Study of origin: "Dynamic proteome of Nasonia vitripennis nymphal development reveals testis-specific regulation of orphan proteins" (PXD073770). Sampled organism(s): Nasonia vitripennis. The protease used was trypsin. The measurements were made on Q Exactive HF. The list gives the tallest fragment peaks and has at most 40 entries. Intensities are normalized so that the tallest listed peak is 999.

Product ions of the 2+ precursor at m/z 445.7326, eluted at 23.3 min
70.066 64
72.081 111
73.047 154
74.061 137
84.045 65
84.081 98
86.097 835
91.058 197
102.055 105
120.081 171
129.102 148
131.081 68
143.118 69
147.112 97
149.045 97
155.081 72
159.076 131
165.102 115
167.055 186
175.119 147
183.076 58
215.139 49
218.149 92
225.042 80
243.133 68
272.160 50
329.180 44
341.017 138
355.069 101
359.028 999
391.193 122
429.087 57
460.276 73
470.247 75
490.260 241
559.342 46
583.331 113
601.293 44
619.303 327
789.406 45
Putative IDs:
- TGIEVSER, probability 0.99
Molecular formula: C36H63N11O15
Mass error: +0.2 ppm
Bond coverage: 6 of 7
Neutral mass: 889.451 Da
Ion assignments: 175.119 = y1; 391.193 = y3; 490.260 = y4; 619.303 = y5; 789.406 = y7; 159.076 = b2; 272.160 = b3; 601.293 = y5-H2O; 74.061 = a1; 131.081 = a2; 72.081 = imm. V; 84.045 = imm. E-H2O; 86.097 = imm. L/I; 102.055 = imm. E